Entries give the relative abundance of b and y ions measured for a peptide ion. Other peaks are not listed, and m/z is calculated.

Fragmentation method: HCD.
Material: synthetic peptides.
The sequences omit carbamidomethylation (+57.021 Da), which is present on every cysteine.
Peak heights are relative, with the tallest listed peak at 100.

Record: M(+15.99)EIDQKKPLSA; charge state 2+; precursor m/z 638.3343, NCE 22
-----
(277.085; 37) b2
(387.224; 81) y4
(390.169; 48) b3
(500.295; 34) y9++
(505.196; 54) b4
(515.319; 28) y5
(550.294; 100) b9++
(593.810; 61) b10++
(633.255; 20) b5
(761.350; 17) b6
(771.472; 32) y7
(886.499; 56) y8
(889.445; 70) b7
(999.583; 19) y9
-----

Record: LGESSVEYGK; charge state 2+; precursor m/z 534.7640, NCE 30
-----
(147.113; 19) y1
(171.113; 50) b2
(204.134; 15) y2
(300.155; 21) b3
(367.198; 28) y3
(387.187; 5) b4
(474.219; 3) b5
(478.222; 9) y9++
(496.240; 30) y4
(595.309; 15) y5
(682.341; 30) y6
(769.373; 63) y7
(898.415; 36) y8
(955.437; 100) y9
-----

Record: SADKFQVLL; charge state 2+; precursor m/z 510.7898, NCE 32
-----
(132.102; 35) y1
(159.076; 19) b2
(245.186; 42) y2
(274.103; 5) b3
(339.166; 18) b6++
(388.701; 3) b7++
(402.198; 8) b4
(549.267; 14) b5
(677.325; 83) b6
(776.394; 100) b7
(862.503; 7) y7
(889.478; 11) b8
-----

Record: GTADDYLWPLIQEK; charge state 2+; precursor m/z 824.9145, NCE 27
-----
(147.113; 2) y1
(159.076; 5) b2
(230.114; 1) b3
(276.155; 4) y2
(345.140; 5) b4
(404.214; 15) y3
(457.261; 1) y7++
(460.167; 6) b5
(517.298; 8) y4
(623.231; 8) b6
(630.382; 3) y5
(727.435; 100) y6
(736.315; 14) b7
(745.880; 1) y12++
(913.514; 70) y7
(922.394; 11) b8
(1019.447; 1) b9
(1026.598; 27) y8
(1132.531; 1) b10
(1189.662; 10) y9
(1245.615; 2) b11
(1304.688; 7) y10
(1373.674; 1) b12
(1419.715; 5) y11
(1490.753; 2) y12
(1502.716; 1) b13
-----

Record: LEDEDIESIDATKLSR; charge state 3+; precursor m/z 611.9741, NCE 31
-----
(175.119; 15) y1
(243.134; 78) b2
(262.151; 12) y2
(358.161; 27) b3
(375.235; 18) y3
(395.725; 7) y7++
(452.267; 5) y8++
(487.203; 4) b4
(495.783; 19) y9++
(503.330; 8) y4
(560.304; 40) y10++
(602.230; 8) b5
(604.378; 11) y5
(616.846; 32) y11++
(674.359; 35) y12++
(675.415; 20) y6
(738.881; 26) y13++
(790.442; 45) y7
(796.394; 100) y14++
(860.915; 86) y15++
(903.526; 13) y8
(990.558; 36) y9
(1119.600; 37) y10
(1232.684; 5) y11
-----

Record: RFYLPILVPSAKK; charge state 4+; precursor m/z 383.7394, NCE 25
-----
(147.113; 3) y1
(173.626; 1) y3++
(265.668; 19) y5++
(275.208; 3) y2
(290.666; 1) b4++
(304.177; 12) b2
(315.203; 2) y6++
(318.211; 34) y9+++
(339.192; 1) b5++
(346.245; 3) y3
(371.745; 3) y7++
(428.287; 4) y8++
(433.277; 8) y4
(467.240; 100) b3
(476.813; 31) y9++
(530.330; 60) y5
(580.324; 52) b4
(629.398; 15) y6
(742.482; 29) y7
(790.461; 2) b6
(855.566; 5) y8
(903.545; 1) b7
-----

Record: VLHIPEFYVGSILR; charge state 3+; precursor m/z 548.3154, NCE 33
-----
(175.119; 8) y1
(201.147; 1) y3++
(213.160; 1) b2
(244.663; 1) y4++
(280.681; 1) b5++
(288.203; 4) y2
(322.708; 2) y6++
(345.203; 1) b6++
(350.219; 23) b3
(401.287; 4) y3
(418.737; 3) b7++
(463.303; 26) b4
(488.319; 12) y4
(500.269; 2) b8++
(545.341; 100) y5
(549.803; 1) b9++
(560.355; 1) b5
(590.822; 1) y10++
(644.409; 35) y6
(689.398; 9) b6
(807.472; 8) y7
(836.466; 19) b7
(954.541; 1) y8
(999.530; 13) b8
(1098.598; 1) b9
(1180.636; 1) y10
-----

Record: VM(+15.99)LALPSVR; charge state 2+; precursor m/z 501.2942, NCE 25
-----
(175.119; 2) y1
(229.640; 1) y4++
(247.111; 56) b2
(274.187; 1) y2
(286.182; 1) y5++
(360.195; 21) b3
(361.219; 1) y3
(378.242; 1) y7++
(431.232; 15) b4
(451.760; 21) y8++
(458.272; 49) y4
(544.316; 7) b5
(571.356; 28) y5
(641.369; 1) b6
(642.393; 49) y6
(728.401; 1) b7
(755.477; 100) y7
(827.470; 1) b8
(902.513; 3) y8
-----

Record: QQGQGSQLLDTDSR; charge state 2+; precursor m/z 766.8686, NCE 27
-----
(175.119; 5) y1
(257.124; 30) b2
(262.151; 64) y2
(314.146; 33) b3
(377.178; 17) y3
(442.204; 8) b4
(478.226; 50) y4
(499.226; 2) b5
(586.258; 5) b6
(593.253; 100) y5
(610.299; 6) y11++
(638.810; 11) y12++
(702.839; 7) y13++
(706.337; 83) y6
(714.317; 2) b7
(819.421; 57) y7
(827.401; 3) b8
(940.485; 4) b9
(947.479; 29) y8
(1034.511; 28) y9
(1055.512; 3) b10
(1091.533; 75) y10
(1156.559; 1) b11
(1219.591; 10) y11
(1271.586; 3) b12
(1276.613; 60) y12
(1404.671; 2) y13
-----

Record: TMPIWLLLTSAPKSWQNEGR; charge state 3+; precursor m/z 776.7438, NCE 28
-----
(175.119; 4) y1
(232.140; 3) y2
(233.095; 32) b2
(330.148; 2) b3
(443.232; 4) b4
(551.275; 15) y9++
(586.794; 9) y10++
(603.284; 3) y5
(629.312; 3) b5
(630.310; 13) y11++
(680.834; 27) y12++
(737.376; 38) y13++
(742.396; 4) b6
(793.918; 39) y14++
(850.460; 37) y15++
(876.396; 4) y7
(943.500; 100) y16++
(1000.042; 14) y17++
(1048.568; 80) y18++
(1101.544; 13) y9
(1172.581; 4) y10
(1259.613; 5) y11
(1360.660; 6) y12
(1473.745; 2) y13
-----

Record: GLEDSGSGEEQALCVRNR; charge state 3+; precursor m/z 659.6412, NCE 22
-----
(171.113; 52) b2
(175.119; 1) y1
(272.669; 1) y4++
(300.155; 16) b3
(352.685; 2) y5++
(409.227; 1) y6++
(415.182; 11) b4
(444.745; 2) y7++
(502.214; 11) b5
(508.775; 3) y8++
(559.236; 3) b6
(573.296; 6) y9++
(637.817; 7) y10++
(646.268; 4) b7
(666.328; 39) y11++
(709.844; 24) y12++
(738.355; 68) y13++
(781.871; 57) y14++
(839.384; 100) y15++
(903.905; 88) y16++
-----